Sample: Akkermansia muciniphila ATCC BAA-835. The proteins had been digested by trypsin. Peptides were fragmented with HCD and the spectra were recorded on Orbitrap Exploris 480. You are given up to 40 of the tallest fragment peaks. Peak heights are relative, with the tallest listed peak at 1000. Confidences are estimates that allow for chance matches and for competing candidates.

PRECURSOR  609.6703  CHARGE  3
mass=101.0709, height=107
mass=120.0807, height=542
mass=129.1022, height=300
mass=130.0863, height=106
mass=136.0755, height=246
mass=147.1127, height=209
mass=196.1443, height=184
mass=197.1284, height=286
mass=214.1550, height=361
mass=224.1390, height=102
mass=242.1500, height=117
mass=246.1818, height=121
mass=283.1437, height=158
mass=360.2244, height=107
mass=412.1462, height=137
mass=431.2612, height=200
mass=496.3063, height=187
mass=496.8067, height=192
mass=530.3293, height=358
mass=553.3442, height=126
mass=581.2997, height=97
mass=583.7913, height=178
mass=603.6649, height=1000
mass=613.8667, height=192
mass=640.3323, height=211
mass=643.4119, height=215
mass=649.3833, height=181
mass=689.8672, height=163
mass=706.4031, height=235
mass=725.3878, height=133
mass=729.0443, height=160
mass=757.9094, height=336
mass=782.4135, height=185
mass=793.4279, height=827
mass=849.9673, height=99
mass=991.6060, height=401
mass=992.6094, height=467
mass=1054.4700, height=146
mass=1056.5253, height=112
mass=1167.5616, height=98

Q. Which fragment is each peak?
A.
147.1127 → y1
246.1818 → y2
360.2244 → y3
431.2612 → y4
530.3293 → y5
643.4119 → y6
613.8667 → y12^2
649.3833 → y13^2
706.4031 → y14^2
757.9094 → y15^2
793.4279 → y16^2
849.9673 → y17^2
242.1500 → b2
129.1022 → y1-H2O
130.0863 → y1-NH3
224.1390 → b2-H2O
1054.4700 → b11-NH3
1167.5616 → b12-NH3
583.7913 → b12-H2O^2
640.3323 → b13-H2O^2
689.8672 → b14-H2O^2
725.3878 → b15-H2O^2
782.4135 → b16-H2O^2
101.0709 → a1
214.1550 → a2
603.6649 → p-H2O^3

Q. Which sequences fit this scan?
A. QLACNAGREGALIVANVK, 0.99

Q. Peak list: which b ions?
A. b2.